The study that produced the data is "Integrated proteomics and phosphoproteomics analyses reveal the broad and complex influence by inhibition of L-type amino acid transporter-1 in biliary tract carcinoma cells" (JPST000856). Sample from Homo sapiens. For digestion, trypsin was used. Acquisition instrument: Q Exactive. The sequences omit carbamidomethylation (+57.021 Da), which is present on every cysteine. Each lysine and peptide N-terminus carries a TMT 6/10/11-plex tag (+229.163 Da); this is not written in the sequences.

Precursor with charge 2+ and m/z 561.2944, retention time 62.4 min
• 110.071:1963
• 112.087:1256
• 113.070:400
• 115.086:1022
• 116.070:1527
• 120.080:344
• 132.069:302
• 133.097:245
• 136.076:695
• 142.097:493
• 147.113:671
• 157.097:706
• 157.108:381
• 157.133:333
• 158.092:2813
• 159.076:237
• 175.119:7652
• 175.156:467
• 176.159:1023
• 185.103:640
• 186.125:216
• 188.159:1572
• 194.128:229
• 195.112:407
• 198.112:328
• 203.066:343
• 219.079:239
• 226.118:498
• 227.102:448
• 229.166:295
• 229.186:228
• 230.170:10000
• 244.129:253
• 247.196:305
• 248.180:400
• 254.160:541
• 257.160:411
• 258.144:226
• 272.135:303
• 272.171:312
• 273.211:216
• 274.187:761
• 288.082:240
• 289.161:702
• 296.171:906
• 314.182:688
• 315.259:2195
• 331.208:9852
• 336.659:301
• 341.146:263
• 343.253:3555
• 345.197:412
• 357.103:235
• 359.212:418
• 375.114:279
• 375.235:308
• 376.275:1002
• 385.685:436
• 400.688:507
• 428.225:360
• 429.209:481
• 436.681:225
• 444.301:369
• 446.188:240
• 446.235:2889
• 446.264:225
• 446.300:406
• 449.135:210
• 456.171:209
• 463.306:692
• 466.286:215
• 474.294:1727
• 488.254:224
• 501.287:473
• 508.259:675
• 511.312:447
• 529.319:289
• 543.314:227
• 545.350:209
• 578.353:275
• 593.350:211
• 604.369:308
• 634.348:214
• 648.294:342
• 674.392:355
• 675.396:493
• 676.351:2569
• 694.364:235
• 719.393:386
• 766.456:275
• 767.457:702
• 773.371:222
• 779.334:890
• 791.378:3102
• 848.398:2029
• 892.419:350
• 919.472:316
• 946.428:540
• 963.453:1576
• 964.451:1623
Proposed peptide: LMSDN(deam)GVR
Estimated confidence: near certain, 99%
Next best: none in contention
PTMs: deamidation on N5
Backbone bonds with an ion: 6 of 7
Precursor neutral mass: 1120.574 Da
Order not fixed by the main ion series: S3-D4
Marked peaks:
- 175.119: y1 +R
- 274.187: y2 +V
- 331.208: y3 +G
- 446.235: y4 +N(deam)
- 648.294: y6 +SD
- 779.334: y7 +M
- 343.253: b1 +L
- 474.294: b2 +M
- 676.351: b4 +SD
- 791.378: b5 +N(deam)
- 848.398: b6 +G
- 157.108: y1-H2O
- 158.092: y1-NH3
- 257.160: y2-NH3
- 314.182: y3-NH3
- 428.225: y4-H2O
- 429.209: y4-NH3
- 543.314: b3-H2O
- 773.371: b5-H2O
- 315.259: a1
- 446.300: a2
- 157.097: internal-GV
- 203.066: internal-SD
- 219.079: internal-MS
- 288.082: internal-DN(deam)G
- 375.114: internal-SDN(deam)G
- 449.135: internal-MSDN(deam)
- 112.087: R-NH3 immonium
- 230.170: whole tag